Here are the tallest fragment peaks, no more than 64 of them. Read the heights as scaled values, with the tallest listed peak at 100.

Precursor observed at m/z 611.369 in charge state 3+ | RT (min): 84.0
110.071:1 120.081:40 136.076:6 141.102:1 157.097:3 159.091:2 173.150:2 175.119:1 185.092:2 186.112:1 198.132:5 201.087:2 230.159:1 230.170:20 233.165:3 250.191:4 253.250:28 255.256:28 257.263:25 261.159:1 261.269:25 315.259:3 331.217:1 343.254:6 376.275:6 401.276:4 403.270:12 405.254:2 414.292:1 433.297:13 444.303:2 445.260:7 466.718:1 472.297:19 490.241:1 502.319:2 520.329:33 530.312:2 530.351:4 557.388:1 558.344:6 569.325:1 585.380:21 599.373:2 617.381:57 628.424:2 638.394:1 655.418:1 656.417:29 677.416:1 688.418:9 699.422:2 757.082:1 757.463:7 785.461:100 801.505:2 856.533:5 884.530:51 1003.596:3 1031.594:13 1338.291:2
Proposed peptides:
1) (+229.16)-LELAEVFLAPSGK(+229.16), probability 0.99
Modifications: a TMT 6/10/11-plex tag on the N-terminus and a TMT 6/10/11-plex tag on K13
Bonds covered: 12 of 12
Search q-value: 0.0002
Explained peaks: 785.461 (b5), 617.381 (y4), 884.530 (b6), 120.081 (imm(F)), 520.329 (y3), 656.417 (b4), 585.380 (b3), 230.170 (cleaved tag), 472.297 (b2), 433.297 (y2), 1031.594 (b7), 688.418 (y5), 757.463 (a5), 376.275 (y1), 343.254 (b1), 856.533 (a6), 1003.596 (a7), 315.259 (a1), 233.165 (int(FL-CO)), 157.097 (int(PS-CO)), 801.505 (y6), 628.424 (a4), 502.319 (y3-H2O), 599.373 (y4-H2O), 185.092 (int(PS)), 201.087 (int(AE)), 444.303 (a2), 261.159 (int(FL)), 557.388 (a3)

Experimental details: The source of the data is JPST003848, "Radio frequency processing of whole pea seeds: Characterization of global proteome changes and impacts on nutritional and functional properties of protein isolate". The biological material was derived from Lathyrus oleraceus subsp. oleraceus. Experimental condition: material: seed protein isolate. The enzyme used for digestion was trypsin. Acquired on Q Exactive.